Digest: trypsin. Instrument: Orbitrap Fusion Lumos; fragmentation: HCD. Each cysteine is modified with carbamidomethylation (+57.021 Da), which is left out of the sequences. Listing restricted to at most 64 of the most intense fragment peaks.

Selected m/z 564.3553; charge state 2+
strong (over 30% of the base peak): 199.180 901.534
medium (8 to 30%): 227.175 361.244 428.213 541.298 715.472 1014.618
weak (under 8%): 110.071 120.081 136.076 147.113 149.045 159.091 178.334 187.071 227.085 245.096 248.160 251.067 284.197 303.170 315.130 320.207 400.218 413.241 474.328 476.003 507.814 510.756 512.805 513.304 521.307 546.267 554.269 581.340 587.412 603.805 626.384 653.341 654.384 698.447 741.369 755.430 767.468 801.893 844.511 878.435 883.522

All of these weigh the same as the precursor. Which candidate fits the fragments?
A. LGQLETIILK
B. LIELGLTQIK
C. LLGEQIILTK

C (LLGEQIILTK).

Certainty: 0.99
Peak labels: y1 +K (147.11) | y2 +T (248.16) | y3 +L (361.24) | y4 +I (474.33) | y5 +I (587.41) | y6 +Q (715.47) | y7 +E (844.51) | y8 +G (901.53) | y9 +L (1014.62) | y9^2+ (507.81) | b2 +LL (227.18) | b3 +G (284.20) | b4 +E (413.24) | b5 +Q (541.30) | b6 +I (654.38) | b7 +I (767.47) | y6-17 (698.45) | y8-18 (883.52) | a2 (199.18) | a5 (513.30) | a6 (626.38) | internal-GE (187.07) | internal-GEQ (315.13) | internal-LGEQ (428.21)